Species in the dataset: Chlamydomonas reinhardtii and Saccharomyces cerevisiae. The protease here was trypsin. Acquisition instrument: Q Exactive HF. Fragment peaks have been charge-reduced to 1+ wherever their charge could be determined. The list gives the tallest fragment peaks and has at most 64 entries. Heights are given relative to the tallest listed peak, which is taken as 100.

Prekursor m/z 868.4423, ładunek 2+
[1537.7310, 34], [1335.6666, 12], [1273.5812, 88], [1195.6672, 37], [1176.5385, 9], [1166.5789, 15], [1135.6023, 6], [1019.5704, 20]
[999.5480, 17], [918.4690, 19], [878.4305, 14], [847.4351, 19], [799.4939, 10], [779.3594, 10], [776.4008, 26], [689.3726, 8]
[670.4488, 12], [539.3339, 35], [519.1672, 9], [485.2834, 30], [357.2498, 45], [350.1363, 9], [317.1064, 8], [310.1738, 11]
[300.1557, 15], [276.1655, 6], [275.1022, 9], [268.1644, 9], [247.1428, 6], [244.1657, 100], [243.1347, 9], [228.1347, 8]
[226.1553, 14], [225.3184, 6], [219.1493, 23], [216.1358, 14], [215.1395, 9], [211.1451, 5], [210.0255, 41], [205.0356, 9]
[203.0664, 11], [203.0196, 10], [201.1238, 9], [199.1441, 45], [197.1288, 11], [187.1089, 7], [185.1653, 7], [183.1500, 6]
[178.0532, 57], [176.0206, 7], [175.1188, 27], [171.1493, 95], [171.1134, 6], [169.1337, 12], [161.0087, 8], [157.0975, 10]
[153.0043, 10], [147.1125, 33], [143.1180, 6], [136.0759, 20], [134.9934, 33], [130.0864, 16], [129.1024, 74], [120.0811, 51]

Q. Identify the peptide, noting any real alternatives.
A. VVSDSNDGYESLILPK
P(correct): 99%
Lower-ranked matches: none in contention

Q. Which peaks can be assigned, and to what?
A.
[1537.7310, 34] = y14, [1335.6666, 12] = y12, [1273.5812, 88] = unknown, [1195.6672, 37] = unknown, [1176.5385, 9] = unknown, [1166.5789, 15] = unknown, [1135.6023, 6] = unknown, [1019.5704, 20] = y9
[999.5480, 17] = unknown, [918.4690, 19] = unknown, [878.4305, 14] = unknown, [847.4351, 19] = unknown, [799.4939, 10] = y7, [779.3594, 10] = unknown, [776.4008, 26] = unknown, [689.3726, 8] = unknown
[670.4488, 12] = y6, [539.3339, 35] = unknown, [519.1672, 9] = unknown, [485.2834, 30] = unknown, [357.2498, 45] = y3, [350.1363, 9] = int. GYE, [317.1064, 8] = int. DSN, [310.1738, 11] = unknown
[300.1557, 15] = unknown, [276.1655, 6] = unknown, [275.1022, 9] = unknown, [268.1644, 9] = b3-H2O, [247.1428, 6] = unknown, [244.1657, 100] = y2, [243.1347, 9] = unknown, [228.1347, 8] = unknown
[226.1553, 14] = y2-H2O, [225.3184, 6] = unknown, [219.1493, 23] = unknown, [216.1358, 14] = unknown, [215.1395, 9] = unknown, [211.1451, 5] = unknown, [210.0255, 41] = unknown, [205.0356, 9] = unknown
[203.0664, 11] = unknown, [203.0196, 10] = unknown, [201.1238, 9] = unknown, [199.1441, 45] = b2, [197.1288, 11] = unknown, [187.1089, 7] = unknown, [185.1653, 7] = unknown, [183.1500, 6] = unknown
[178.0532, 57] = unknown, [176.0206, 7] = unknown, [175.1188, 27] = unknown, [171.1493, 95] = a2, [171.1134, 6] = unknown, [169.1337, 12] = unknown, [161.0087, 8] = unknown, [157.0975, 10] = unknown
[153.0043, 10] = unknown, [147.1125, 33] = y1, [143.1180, 6] = unknown, [136.0759, 20] = imm(Y), [134.9934, 33] = unknown, [130.0864, 16] = y1-NH3, [129.1024, 74] = y1-H2O, [120.0811, 51] = unknown

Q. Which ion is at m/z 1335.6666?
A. m/z 1335.6666 is y12: the last 12 residues (SNDGYESLILPK), charge 1+.

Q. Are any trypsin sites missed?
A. The peptide contains none.

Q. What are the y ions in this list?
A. y1, y2, y3, y6, y7, y9, y12 and y14.

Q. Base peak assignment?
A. The m/z 244.1657 peak is y2, meaning the last 2 residues (PK), charge 1+.